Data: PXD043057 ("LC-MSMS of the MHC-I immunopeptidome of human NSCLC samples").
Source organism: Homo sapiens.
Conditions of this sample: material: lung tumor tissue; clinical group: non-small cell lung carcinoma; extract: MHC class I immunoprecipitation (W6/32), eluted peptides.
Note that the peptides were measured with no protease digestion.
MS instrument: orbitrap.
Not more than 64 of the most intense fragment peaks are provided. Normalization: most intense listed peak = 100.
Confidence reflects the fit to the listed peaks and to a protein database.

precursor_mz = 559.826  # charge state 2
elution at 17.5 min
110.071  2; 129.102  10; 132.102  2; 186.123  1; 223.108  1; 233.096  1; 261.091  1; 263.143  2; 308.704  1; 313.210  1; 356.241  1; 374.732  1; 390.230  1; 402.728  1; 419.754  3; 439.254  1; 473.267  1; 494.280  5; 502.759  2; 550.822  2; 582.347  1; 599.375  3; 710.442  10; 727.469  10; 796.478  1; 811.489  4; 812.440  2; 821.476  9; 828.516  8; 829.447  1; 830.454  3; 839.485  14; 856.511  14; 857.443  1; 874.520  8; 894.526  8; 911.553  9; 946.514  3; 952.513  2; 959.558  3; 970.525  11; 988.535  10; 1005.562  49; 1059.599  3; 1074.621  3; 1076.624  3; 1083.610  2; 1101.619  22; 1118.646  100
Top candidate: RRKTGKEML 0.99
Mods: none | Calculated mass: 1117.6390 Da | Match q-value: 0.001 | Protein match: UBX domain-containing protein 4 (UBXN4, Q92575) | Residues: 228-236 | Organism: Homo sapiens | Observed mass: 1117.637 Da | Order not fixed by the main ion series: K3-G5
Fragment ions: 132.102 = y1, 263.143 = y2, 313.210 = b2, 599.375 = b5, 727.469 = b6, 856.511 = b7, 494.280 = b8++, 473.267 = y8-NH3++, 582.347 = b5-NH3, 710.442 = b6-NH3, 839.485 = b7-NH3, 419.754 = b7-H2O++, 970.525 = b8-NH3, 828.516 = a7, 550.822 = prec-H2O++, 1118.646 = prec